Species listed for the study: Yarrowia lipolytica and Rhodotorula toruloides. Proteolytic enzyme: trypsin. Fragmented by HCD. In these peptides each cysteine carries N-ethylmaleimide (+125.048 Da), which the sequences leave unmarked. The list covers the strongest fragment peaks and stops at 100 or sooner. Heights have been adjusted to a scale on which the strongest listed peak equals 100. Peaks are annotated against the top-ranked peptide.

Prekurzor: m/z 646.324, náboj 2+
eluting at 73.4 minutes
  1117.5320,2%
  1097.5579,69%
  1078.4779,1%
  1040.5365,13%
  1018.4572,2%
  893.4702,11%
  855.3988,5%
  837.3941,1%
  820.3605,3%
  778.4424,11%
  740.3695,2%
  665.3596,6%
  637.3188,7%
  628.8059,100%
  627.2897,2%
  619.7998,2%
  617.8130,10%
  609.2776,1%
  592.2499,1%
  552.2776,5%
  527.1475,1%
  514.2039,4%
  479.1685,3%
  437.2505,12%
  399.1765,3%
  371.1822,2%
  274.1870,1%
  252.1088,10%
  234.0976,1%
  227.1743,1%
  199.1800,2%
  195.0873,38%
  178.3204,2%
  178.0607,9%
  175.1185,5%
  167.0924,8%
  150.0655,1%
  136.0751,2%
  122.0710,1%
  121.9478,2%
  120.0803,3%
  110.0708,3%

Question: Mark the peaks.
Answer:
ion	m/z
y1+ +R	175.1185
y2+ +V	274.1870
y3+ +Y	437.2505
y4+ +D	552.2776
y5+ +L	665.3596
y6+ +L	778.4424
y7+ +D	893.4702
y8+ +F	1040.5365
y9+ +G	1097.5579
y10++ +H	617.8130
b2+ +GH	195.0873
b3+ +G	252.1088
b4+ +F	399.1765
b5+ +D	514.2039
b6+ +L	627.2897
b7+ +L	740.3695
b8+ +D	855.3988
b9+ +Y	1018.4572
b10+ +V	1117.5320
b3-H2O+	234.0976
b6-H2O+	609.2776
b8-H2O+	837.3941
a2+	167.0924
a4+	371.1822
prec-H2O++	637.3188
int LL-CO	199.1800
int LL	227.1743
immonium H	110.0708
immonium F	120.0803
immonium Y	136.0751

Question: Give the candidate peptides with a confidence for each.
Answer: GHGFDLLDYVR - very strong

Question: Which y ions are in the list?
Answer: y1, y2, y3, y4, y5, y6, y7, y8, y9 and y10.